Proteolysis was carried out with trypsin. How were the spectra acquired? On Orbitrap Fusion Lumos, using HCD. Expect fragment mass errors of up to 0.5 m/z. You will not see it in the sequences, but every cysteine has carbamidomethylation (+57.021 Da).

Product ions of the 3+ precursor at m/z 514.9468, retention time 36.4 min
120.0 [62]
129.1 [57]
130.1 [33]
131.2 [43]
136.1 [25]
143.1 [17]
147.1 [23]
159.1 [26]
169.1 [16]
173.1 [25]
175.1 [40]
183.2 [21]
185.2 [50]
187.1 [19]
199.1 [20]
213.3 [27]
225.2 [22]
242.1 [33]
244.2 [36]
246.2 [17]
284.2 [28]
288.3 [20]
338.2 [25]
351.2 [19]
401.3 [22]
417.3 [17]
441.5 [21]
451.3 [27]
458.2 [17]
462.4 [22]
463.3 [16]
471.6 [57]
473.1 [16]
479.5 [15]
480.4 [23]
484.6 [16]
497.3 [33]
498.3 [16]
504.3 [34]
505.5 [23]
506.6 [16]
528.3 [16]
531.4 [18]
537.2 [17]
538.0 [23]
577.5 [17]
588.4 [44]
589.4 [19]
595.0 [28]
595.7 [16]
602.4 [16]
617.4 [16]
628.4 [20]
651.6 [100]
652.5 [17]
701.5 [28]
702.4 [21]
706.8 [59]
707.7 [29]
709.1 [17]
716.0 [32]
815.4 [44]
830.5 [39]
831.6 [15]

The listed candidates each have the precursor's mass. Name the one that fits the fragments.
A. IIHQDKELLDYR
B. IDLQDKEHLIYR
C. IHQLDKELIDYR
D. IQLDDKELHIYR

Chosen: D (IQLDDKELHIYR).

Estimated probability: 0.99
Fragment matches:
mz,ion
651.6,y10 2+
588.4,y4
175.1,y1
830.5,y6
242.1,b2
701.5,y5
451.3,y3
338.2,y2
136.1,Y immonium
225.2,b2-NH3
589.4,y4 isotope
537.2,y8 2+
831.6,y6 isotope